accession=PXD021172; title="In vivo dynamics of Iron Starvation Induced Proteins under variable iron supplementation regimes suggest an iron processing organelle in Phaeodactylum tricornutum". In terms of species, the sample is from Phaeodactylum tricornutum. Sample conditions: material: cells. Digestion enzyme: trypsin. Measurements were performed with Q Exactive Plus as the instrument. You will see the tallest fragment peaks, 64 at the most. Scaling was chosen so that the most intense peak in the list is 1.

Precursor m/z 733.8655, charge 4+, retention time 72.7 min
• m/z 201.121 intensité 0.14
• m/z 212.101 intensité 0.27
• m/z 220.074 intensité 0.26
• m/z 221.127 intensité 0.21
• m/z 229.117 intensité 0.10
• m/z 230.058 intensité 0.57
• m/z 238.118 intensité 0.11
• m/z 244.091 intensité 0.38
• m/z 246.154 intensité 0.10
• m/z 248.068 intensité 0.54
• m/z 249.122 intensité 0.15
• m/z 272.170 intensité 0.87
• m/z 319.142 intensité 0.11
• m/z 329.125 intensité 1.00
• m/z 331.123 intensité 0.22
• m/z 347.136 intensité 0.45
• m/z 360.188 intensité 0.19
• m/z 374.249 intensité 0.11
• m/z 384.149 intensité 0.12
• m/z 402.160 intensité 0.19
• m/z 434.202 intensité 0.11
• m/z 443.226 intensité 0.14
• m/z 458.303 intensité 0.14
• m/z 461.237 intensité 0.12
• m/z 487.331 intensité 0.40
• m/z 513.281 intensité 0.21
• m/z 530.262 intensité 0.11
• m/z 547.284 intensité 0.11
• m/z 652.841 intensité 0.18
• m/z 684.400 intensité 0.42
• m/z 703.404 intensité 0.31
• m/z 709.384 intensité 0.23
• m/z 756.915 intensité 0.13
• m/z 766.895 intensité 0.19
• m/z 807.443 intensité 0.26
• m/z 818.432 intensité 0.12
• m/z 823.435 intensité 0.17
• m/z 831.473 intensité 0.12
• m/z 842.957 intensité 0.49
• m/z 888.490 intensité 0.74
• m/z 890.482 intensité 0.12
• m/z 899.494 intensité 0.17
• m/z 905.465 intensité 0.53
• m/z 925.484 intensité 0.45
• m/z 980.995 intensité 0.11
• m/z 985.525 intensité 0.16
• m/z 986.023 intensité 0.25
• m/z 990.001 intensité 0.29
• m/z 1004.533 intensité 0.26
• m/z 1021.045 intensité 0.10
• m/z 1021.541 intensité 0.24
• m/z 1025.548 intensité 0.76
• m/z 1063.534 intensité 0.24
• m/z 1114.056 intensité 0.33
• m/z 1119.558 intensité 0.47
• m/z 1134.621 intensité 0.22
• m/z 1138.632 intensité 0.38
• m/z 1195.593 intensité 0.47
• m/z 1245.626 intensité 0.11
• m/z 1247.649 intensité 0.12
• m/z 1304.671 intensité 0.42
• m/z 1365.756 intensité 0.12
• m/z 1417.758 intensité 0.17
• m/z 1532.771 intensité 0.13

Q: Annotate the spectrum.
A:
  246.154 y2
  374.249 y3
  487.331 y4
  703.404 y6
  818.432 y7
  905.465 y8
  1004.533 y9
  1119.558 y10
  1247.649 y11
  1304.671 y12
  652.841 y12(2+)
  1417.758 y13
  709.384 y13(2+)
  1532.771 y14
  766.895 y14(2+)
  823.435 y15(2+)
  925.484 y17(2+)
  990.001 y18(2+)
  1063.534 y19(2+)
  1114.056 y20(2+)
  1195.593 y21(2+)
  248.068 b2
  347.136 b3
  980.995 y18-H2O(2+)
  230.058 b2-H2O
  329.125 b3-H2O
  220.074 a2
  319.142 a3
  201.121 int. LD-CO
  221.127 int. TF-CO
  229.117 int. LD
  249.122 int. TF
  360.188 int. PVY
  461.237 int. PVYT

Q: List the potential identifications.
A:
1. C(cam)SVPVYTFEGFLDLGKDVSDTDLKAR [high]
Probably mixed in: ASAGDIATFNILHGFPEALVR (3+), giving b5 402.160, y4 458.303, y6 684.400, y7 831.473, y8 888.490, y9 1025.548, y10 1138.632, y12 1365.756